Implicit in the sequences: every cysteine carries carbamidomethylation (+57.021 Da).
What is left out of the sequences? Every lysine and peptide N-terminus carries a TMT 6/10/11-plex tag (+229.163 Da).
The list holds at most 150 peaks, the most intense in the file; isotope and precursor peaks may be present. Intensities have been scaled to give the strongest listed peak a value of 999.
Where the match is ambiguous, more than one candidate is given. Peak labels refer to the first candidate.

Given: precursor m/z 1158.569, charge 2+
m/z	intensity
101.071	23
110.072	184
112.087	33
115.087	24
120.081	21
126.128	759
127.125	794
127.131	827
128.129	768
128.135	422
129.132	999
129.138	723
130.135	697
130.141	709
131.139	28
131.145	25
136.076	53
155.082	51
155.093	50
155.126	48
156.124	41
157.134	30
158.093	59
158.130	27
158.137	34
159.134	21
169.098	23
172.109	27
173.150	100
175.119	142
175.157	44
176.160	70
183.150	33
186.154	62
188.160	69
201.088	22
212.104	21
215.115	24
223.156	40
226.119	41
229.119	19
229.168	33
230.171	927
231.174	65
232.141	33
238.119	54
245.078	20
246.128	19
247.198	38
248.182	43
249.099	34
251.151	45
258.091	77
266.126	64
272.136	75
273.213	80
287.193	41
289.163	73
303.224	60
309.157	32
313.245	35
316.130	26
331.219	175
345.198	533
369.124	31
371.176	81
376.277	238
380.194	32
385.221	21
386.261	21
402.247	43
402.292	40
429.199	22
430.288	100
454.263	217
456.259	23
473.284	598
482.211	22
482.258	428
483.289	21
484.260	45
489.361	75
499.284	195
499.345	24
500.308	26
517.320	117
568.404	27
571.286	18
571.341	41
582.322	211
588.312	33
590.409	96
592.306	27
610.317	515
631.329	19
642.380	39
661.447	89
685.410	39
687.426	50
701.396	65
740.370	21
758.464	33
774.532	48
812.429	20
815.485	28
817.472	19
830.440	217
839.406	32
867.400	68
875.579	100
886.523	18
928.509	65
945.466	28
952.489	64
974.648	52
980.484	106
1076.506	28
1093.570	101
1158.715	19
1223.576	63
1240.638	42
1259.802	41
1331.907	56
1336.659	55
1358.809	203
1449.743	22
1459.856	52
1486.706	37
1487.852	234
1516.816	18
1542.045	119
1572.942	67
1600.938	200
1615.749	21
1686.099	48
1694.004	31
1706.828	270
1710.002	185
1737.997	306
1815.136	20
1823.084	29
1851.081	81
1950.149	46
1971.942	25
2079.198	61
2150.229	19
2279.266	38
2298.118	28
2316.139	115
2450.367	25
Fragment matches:
- 101.071: immonium Q
- 110.072: immonium H
- 112.087: immonium R-NH3
- 120.081: immonium F
- 126.128: tag reporter
- 127.125: tag reporter
- 127.131: tag reporter
- 128.129: tag reporter
- 128.135: tag reporter
- 129.132: tag reporter
- 129.138: tag reporter
- 130.135: tag reporter
- 130.141: tag reporter
- 131.139: tag reporter
- 131.145: tag reporter
- 158.093: y_1-NH3
- 175.119: y_1
- 215.115: y_2-NH3
- 226.119: int(QP)
- 229.119: int(ID)
- 230.171: tag ion
- 231.174: tag ion isotope
- 232.141: y_2
- 245.078: int(DE)
- 258.091: int(PC)
- 266.126: int(HQ)
- 272.136: y_3-NH3
- 289.163: y_3
- 345.198: b_1
- 371.176: int(PCI)
- 385.221: y_4-NH3
- 402.247: y_4
- 429.199: int(EIDA)
- 454.263: a_2
- 456.259: y_5-NH3
- 473.284: y_5
- 482.258: b_2
- 484.260: int(PCII)
- 571.286: y_6-NH3
- 582.322: a_3
- 588.312: y_6
- 592.306: b_3-H2O
- 610.317: b_3
- 631.329: int(PCIIF)
- 701.396: y_7
- 812.429: y_8-H2O
- 830.440: y_8
- 839.406: a_5
- 867.400: b_5
- 945.466: y_9
- 952.489: a_6
- 980.484: b_6
- 1076.506: y_10
- 1093.570: b_7
- 1223.576: y_11
- 1240.638: b_8
- 1336.659: y_12
- 1449.743: y_13
- 1486.706: b_10
- 1615.749: b_11
- 1706.828: y_15
- 1971.942: y_17
- 2316.139: precursor
Best match: DHQPCIIFMDEIDAIGGR
Certainty: near certain
Runners-up: n/a
Modifications: only the fixed ones
Theoretical neutral mass: 2315.1241 Da
Intensity explained: 71%
Cleavages seen: 16 of 17
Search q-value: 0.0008
Source protein: 26S proteasome regulatory subunit 10B (PSMC6, P62333)
Location: 224-241
Protein's organism: Homo sapiens
Neutral mass: 2315.123 Da

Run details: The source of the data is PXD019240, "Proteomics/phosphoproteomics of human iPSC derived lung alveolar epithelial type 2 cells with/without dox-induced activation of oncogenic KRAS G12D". The sample material stems from Homo sapiens. Recorded for this sample: strain: iPSC line with NKX2-1 GFP and SFTPC tdTomato reporters; material: iPSC-derived alveolar epithelial type 2 cells; genotype: doxycycline-inducible KRAS G12D in AAVS1; extract: whole proteome; tmt mix: doxycycline vs vehicle. The protease here was trypsin. Data were collected on Q Exactive HF-X. The software merged each recognised isotope cluster into one peak at charge 1.